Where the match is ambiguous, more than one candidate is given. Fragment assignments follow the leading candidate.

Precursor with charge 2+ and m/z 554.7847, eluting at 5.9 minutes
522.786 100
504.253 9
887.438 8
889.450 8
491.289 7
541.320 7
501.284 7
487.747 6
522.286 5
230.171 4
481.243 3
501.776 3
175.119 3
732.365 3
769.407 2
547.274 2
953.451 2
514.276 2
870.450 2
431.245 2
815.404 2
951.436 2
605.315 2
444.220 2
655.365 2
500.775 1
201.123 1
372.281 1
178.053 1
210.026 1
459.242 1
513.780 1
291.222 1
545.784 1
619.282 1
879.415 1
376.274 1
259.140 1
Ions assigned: 175.12 y1 +R | 504.25 y4 +NNT | 619.28 y5 +D | 732.37 y6 +L | 605.32 b3 +[TMT6plex]-M[Oxidation]LD | 259.14 y2-NH3 | 541.32 b3-CH4SO | 655.37 b4-CH4SO | 769.41 b5-CH4SO | 870.45 b6-CH4SO | 522.79 parent-CH4SO²⁺ | 545.78 parent-H2O²⁺ | 230.17 intact tag
Candidate peptides:
  [TMT6plex]-M[Oxidation]LDNNTR (prob. 90%)
Theoretical neutral mass: 1107.5545 Da | Explained intensity: 65% | Source protein: PhoD-like phosphatase domain-containing protein (CHLRE_03g190900v5, A0A2K3DYB4) | Location: 704-710 | Taxon: Chlamydomonas reinhardtii

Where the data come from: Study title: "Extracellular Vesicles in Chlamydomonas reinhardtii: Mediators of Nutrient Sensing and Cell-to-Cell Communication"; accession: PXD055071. Taxon: Chlamydomonas reinhardtii. Experimental condition: material: extracellular vesicles from culture medium. Proteins were cut into peptides with trypsin. MS instrument: Orbitrap Fusion | fragmentation: HCD.